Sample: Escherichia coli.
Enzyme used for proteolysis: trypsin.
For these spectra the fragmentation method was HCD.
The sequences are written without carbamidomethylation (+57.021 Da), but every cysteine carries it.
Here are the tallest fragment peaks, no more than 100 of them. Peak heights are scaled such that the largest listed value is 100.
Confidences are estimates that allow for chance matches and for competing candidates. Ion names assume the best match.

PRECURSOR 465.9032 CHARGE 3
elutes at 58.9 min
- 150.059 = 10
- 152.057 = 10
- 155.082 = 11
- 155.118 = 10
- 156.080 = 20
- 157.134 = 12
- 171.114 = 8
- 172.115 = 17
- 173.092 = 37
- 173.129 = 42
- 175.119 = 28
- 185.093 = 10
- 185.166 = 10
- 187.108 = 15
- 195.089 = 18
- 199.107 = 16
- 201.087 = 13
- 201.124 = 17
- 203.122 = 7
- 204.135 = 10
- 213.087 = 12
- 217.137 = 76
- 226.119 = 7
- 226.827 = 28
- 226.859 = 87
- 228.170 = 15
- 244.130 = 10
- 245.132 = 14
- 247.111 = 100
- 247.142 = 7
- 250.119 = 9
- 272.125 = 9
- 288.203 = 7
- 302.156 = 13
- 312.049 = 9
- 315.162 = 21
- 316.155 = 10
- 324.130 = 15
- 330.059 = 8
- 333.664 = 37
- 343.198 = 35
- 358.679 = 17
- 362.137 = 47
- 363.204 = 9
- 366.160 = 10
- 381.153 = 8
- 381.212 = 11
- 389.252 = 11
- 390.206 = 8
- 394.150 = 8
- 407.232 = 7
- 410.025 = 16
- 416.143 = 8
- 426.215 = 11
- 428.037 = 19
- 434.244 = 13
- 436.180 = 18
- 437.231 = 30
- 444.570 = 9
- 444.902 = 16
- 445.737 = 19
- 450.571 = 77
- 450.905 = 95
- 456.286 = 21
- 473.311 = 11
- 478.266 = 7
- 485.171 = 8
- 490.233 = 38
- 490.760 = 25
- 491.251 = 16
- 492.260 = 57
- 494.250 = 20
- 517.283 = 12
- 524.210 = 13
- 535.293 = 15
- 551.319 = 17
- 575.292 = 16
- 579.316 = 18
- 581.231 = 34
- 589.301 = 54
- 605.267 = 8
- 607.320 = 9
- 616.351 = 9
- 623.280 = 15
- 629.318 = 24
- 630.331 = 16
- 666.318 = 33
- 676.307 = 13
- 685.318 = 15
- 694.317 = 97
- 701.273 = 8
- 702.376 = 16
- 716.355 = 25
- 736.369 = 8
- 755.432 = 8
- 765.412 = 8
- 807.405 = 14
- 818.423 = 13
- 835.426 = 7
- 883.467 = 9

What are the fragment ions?
  150.06 y1 +M
  247.11 y2 +P
  362.14 y3 +D
  490.23 y4 +K
  589.30 y5 +V
  201.09 b2 +AE
  524.21 b5 +GHE
  581.23 b6 +G
  694.32 b7 +L
  807.41 b8 +I
  575.29 b11^2+ +VKD
  492.26 y9-18^2+
  676.31 b7-18
  173.09 a2
  666.32 a7
  324.13 int(EGH)
  343.20 int(VKD)
  381.15 int(GHEG)

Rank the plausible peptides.
AEGHEGLIVKDPM (prob. 99%)

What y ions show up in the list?
y1, y2, y3, y4 and y5.

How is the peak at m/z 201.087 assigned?
At m/z 201.087 the ion is b2, which denotes the first 2 residues (AE), charge 1+.